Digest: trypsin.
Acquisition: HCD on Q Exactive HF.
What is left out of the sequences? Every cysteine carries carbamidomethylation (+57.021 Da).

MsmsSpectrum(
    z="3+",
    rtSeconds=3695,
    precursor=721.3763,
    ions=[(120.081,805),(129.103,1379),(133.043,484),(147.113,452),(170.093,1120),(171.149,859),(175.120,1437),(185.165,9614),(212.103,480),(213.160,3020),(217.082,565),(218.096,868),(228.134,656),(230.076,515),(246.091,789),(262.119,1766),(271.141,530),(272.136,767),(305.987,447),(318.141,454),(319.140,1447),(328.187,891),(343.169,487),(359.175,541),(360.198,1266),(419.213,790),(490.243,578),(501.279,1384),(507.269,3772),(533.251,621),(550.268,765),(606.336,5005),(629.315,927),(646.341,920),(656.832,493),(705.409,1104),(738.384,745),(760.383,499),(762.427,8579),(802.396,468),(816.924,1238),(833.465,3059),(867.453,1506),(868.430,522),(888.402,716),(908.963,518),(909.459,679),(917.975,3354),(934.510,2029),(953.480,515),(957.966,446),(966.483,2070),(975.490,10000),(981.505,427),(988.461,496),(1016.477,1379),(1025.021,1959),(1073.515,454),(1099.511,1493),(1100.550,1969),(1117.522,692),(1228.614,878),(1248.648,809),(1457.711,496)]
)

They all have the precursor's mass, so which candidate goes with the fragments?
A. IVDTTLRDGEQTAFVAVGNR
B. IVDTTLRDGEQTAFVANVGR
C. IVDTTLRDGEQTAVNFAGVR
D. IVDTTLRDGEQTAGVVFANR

D - IVDTTLRDGEQTAGVVFANR.

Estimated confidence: 0.99
Peak labels:
975.49: y18++
185.17: a2
762.43: y7
606.34: y5
507.27: y4
917.98: y17++
833.47: y8
213.16: b2
966.48: y18-H2O++
934.51: y9
1100.55: b10
1025.02: y19++
867.45: y16++
175.12: y1
360.20: y3
816.92: y15++
705.41: y6
328.19: b3
1228.61: b11
1248.65: y12
120.08: imm F
272.14: y2-NH3
909.46: y17-NH3++
228.13: AGV internal
490.24: y4-NH3
217.08: DT internal
908.96: y17-H2O++
760.38: y14++
1457.71: b14
656.83: b12-NH3++
343.17: y3-NH3